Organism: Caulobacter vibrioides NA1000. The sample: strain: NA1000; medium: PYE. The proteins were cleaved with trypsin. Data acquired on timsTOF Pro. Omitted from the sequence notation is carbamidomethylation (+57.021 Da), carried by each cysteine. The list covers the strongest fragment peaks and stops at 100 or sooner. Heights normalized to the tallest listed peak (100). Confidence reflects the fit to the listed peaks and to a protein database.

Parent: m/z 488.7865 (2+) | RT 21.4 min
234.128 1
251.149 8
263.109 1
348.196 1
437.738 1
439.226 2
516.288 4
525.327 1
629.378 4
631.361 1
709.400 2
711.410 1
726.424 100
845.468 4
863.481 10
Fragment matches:
251.149 → b(2)
348.196 → b(3)
439.226 → int(PLNN)
516.288 → y(4)
629.378 → y(5)
709.400 → y(6)-NH3
726.424 → y(6)
863.481 → y(7)
Rank 1: IHPLNNLR
Chance of being right: 99%
Modified residues: none | Precursor error: -3.0 ppm | Explained intensity: 93% | Backbone bonds with an ion: 4 of 7 | Protein: Maleylpyruvate isomerase (CCNA_03683, A0A0H3CFM6) | Organism: Caulobacter vibrioides | Neutral mass: 975.558 Da | Termini: one end was not made by the enzyme